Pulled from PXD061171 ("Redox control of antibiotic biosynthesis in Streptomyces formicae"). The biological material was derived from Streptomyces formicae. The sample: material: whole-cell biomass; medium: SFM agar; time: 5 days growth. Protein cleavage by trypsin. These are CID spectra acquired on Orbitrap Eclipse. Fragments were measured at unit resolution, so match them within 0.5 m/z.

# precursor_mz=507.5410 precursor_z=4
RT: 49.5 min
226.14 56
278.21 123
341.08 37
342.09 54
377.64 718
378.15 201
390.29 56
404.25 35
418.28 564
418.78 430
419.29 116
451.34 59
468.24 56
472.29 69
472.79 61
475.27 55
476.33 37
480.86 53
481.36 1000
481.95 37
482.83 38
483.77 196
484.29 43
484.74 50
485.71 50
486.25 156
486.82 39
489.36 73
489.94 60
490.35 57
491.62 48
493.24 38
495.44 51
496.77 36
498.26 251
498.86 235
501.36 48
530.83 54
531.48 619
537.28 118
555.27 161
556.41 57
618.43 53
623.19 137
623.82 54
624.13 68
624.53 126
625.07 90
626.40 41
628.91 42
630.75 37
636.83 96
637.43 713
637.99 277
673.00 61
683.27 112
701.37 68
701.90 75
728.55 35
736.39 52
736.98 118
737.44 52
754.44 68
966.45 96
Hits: {"(+304.21)-VK(+304.21)PQPDAGAHGWR": "99%"}
PTMs: a TMTpro tag on the N-terminus and a TMTpro tag on K2
Elemental formula: C79[13C]14H145N23[15N]4O23
Calculated monoisotopic mass: 2026.1358 Da
Intensity explained: 48%
Bond coverage: 8 of 12
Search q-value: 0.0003
Taxon: Streptomyces formicae
Observed mass: 2026.135 Da
Order not shown by the fragments: P3-Q4, P5-D6, G11-R13
Peaks accounted for:
226.14 56 unassigned
278.21 123 y4 2+
341.08 37 unassigned
342.09 54 unassigned
377.64 718 y7 2+
378.15 201 unassigned
390.29 56 unassigned
404.25 35 b1
418.28 564 y3
418.78 430 b2 2+
419.29 116 unassigned
451.34 59 unassigned
468.24 56 unassigned
472.29 69 unassigned
472.79 61 unassigned
475.27 55 unassigned
476.33 37 unassigned
480.86 53 unassigned
481.36 1000 unassigned
481.95 37 unassigned
482.83 38 unassigned
483.77 196 y9 2+
484.29 43 unassigned
484.74 50 unassigned
485.71 50 unassigned
486.25 156 unassigned
486.82 39 unassigned
489.36 73 unassigned
489.94 60 unassigned
490.35 57 unassigned
491.62 48 unassigned
493.24 38 unassigned
495.44 51 unassigned
496.77 36 unassigned
498.26 251 unassigned
498.86 235 unassigned
501.36 48 unassigned
530.83 54 unassigned
531.48 619 b4 2+
537.28 118 y4-H2O or b10 3+
555.27 161 y4
556.41 57 y4 isotope
618.43 53 unassigned
623.19 137 unassigned
623.82 54 unassigned
624.13 68 unassigned
624.53 126 unassigned
625.07 90 unassigned
626.40 41 y5
628.91 42 unassigned
630.75 37 unassigned
636.83 96 unassigned
637.43 713 b6 2+
637.99 277 unassigned
673.00 61 b7 2+
683.27 112 y6
701.37 68 unassigned
701.90 75 unassigned
728.55 35 unassigned
736.39 52 unassigned
736.98 118 b9 2+
737.44 52 unassigned
754.44 68 y7
966.45 96 y9